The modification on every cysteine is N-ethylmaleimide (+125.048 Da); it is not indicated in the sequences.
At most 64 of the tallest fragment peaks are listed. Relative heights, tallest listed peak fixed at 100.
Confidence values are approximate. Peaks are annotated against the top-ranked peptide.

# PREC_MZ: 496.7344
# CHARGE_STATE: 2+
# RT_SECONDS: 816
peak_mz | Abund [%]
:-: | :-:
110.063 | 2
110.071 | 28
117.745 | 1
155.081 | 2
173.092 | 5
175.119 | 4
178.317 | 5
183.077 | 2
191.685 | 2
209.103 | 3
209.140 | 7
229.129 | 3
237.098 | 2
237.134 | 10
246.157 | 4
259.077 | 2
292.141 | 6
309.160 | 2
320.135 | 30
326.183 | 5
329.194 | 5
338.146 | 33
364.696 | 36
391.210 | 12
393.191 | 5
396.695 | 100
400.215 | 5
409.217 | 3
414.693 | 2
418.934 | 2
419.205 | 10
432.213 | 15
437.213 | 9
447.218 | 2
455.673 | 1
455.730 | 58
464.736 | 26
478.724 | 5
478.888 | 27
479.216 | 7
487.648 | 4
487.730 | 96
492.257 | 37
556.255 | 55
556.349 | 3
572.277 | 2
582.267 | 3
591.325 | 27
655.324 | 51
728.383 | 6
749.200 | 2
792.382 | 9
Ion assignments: {"175.12": "y1", "246.16": "y2", "393.19": "y3", "556.26": "y4", "655.32": "y5", "792.38": "y6", "396.70": "y6++", "432.21": "y7++", "338.15": "b3", "437.21": "b4", "229.13": "y2-NH3", "329.19": "y3-CH4SO", "492.26": "y4-CH4SO", "591.33": "y5-CH4SO", "728.38": "y6-CH4SO", "364.70": "y6-CH4SO++", "400.22": "y7-CH4SO++", "183.08": "b2-H2O", "320.14": "b3-H2O", "419.21": "b4-H2O", "582.27": "b5-H2O", "173.09": "a2", "409.22": "a4", "464.74": "prec-CH4SO++", "487.73": "prec-H2O++", "209.10": "int AH", "209.14": "int HV-CO", "237.13": "int HV", "110.07": "H immonium"}
Proposed peptide: EAHVYM[Oxidation]AR
Estimated confidence: confident
PTMs: oxidation on M6
Theoretical neutral mass: 991.4546 Da
Intensity explained: 80%
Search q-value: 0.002
Order taken from the database: none

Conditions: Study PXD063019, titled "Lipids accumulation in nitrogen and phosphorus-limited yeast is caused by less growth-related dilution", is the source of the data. Organisms in this study: Yarrowia lipolytica and Rhodotorula toruloides. Digest: trypsin. Ions fragmented via HCD.